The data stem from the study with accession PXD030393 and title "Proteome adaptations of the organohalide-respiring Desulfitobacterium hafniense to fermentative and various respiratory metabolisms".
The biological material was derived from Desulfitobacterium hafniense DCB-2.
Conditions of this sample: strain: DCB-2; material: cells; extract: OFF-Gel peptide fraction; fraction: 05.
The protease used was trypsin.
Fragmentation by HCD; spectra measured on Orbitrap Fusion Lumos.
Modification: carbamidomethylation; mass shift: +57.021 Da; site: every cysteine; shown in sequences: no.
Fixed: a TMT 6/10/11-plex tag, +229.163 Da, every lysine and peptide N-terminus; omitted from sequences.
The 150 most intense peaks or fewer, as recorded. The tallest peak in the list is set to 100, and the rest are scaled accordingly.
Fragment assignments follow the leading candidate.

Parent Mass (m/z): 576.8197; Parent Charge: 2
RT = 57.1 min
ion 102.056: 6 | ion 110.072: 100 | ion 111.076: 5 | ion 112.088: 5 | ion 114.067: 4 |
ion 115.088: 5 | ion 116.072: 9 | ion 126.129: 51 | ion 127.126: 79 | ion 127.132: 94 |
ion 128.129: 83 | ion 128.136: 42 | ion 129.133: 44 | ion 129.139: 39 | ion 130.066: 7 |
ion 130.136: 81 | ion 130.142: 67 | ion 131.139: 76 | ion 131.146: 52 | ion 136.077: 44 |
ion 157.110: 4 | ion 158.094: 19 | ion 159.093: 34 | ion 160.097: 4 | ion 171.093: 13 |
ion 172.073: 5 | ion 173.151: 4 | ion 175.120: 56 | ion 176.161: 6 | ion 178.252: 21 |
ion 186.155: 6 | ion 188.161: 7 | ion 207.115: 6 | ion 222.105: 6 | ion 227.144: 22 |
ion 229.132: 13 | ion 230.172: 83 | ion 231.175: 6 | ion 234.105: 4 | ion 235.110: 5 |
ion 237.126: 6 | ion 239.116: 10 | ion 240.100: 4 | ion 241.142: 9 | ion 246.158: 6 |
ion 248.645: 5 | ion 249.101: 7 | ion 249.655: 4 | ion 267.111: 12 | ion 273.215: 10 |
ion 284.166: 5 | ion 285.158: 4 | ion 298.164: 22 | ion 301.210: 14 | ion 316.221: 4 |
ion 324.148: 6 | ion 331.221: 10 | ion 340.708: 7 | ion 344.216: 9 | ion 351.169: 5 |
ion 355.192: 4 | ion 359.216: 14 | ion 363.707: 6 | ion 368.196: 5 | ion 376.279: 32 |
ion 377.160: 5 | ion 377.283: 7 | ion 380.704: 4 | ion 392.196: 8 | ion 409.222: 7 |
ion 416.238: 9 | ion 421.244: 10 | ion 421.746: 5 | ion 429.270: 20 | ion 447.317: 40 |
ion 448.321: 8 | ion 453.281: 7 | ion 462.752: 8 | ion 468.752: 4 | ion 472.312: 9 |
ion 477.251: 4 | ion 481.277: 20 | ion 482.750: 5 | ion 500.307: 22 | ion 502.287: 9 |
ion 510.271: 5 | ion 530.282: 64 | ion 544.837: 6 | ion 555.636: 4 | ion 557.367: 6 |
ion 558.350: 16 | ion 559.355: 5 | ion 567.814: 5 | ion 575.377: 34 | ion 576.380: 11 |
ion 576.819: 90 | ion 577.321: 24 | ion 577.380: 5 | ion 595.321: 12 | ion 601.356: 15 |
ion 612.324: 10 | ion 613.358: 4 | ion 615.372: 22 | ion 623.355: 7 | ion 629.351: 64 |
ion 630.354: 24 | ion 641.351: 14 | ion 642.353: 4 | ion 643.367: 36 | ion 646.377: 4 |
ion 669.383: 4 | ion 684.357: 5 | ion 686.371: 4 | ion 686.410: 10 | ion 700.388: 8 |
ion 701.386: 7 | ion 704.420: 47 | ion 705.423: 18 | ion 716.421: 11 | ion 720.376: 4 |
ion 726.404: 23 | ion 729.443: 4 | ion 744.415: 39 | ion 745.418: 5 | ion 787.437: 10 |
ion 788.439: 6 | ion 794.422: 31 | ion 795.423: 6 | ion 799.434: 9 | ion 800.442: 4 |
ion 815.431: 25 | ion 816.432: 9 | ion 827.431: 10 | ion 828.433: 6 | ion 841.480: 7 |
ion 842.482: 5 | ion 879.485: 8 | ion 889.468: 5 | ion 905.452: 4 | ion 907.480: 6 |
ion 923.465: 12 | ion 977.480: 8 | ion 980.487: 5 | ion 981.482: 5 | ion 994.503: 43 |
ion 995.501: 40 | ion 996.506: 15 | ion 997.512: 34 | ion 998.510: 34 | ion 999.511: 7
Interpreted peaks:
imm E: 102.06
imm R-NH3: 112.09
reporter: 126.13
reporter: 127.13
reporter: 127.13
reporter: 128.13
reporter: 128.14
reporter: 129.13
reporter: 129.14
reporter: 130.14
reporter: 130.14
reporter: 131.14
reporter: 131.15
imm Y: 136.08
y1-H2O: 157.11
y1-NH3: 158.09
y1: 175.12
y2-NH3: 229.13
whole tag: 230.17
whole tag iso1: 231.18
y2: 246.16
int. GNL: 285.16
a1: 331.22
b1: 359.22
y3-NH3: 392.20
y3: 409.22
b2: 416.24
a3: 502.29
y4: 510.27
b3: 530.28
precursor-H2O++: 567.81
precursor++: 576.82
precursor++ iso1: 577.32
a4: 615.37
y5: 623.36
b4: 643.37
a5: 716.42
y6-NH3: 720.38
b5-H2O: 726.40
b5: 744.42
b5 iso1: 745.42
y7: 794.42
y7 iso1: 795.42
a6: 879.49
b6-H2O: 889.47
b6: 907.48
ID: EGNLTYAR
Match confidence: confident, 99%
Also possible: none
Modified residues: only the fixed ones
Theoretical neutral mass: 1151.6138 Da
Precursor error: +9.6 ppm
Explained intensity: 52%
Bonds covered: 7 of 7
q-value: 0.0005
Source protein: DUF3893 domain-containing protein (Dhaf_0647, B8FVS6)
Protein positions: 783-790
Species: Desulfitobacterium hafniense
Order not shown by the fragments: none